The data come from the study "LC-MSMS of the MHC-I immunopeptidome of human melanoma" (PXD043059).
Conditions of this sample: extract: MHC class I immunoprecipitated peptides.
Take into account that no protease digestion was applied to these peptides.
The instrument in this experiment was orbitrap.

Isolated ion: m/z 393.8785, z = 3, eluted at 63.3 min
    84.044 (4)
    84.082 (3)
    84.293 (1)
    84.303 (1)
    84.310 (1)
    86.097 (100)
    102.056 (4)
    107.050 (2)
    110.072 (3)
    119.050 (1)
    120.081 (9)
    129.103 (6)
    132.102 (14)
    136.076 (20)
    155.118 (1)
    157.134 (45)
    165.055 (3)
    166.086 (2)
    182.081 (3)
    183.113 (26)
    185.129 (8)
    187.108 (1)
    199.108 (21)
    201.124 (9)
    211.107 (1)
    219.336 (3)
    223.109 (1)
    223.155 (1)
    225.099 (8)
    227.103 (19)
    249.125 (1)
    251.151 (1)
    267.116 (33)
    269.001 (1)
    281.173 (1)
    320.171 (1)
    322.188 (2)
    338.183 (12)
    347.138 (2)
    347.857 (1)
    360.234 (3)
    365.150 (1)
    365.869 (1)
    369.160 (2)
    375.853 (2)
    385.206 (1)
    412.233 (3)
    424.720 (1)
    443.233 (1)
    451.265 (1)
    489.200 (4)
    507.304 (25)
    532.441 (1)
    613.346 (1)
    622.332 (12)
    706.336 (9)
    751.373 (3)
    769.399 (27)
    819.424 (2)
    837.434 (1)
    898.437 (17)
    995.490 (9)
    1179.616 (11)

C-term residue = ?
Phenylalanine (F).

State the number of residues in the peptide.
A total of 10 residues.

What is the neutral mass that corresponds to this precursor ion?
The value is 1178.614 Da, the product of (m/z − 1.00728) and 3.

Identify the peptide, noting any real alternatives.
ALPEFDGKRF
Reliability: secure
Also possible: none

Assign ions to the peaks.
84.044,imm(E-H2O)
84.082,imm(K-NH3)
86.097,imm(L/I)
102.056,imm(E)
120.081,imm(F)
157.134,a2
166.086,y1
185.129,b2
199.108,internal PE-CO
227.103,internal PE
322.188,y2
385.206,y6 2+
489.200,internal PEFD
507.304,y4
622.332,y5
769.399,y6
898.437,y7
995.490,y8
1179.616,precursor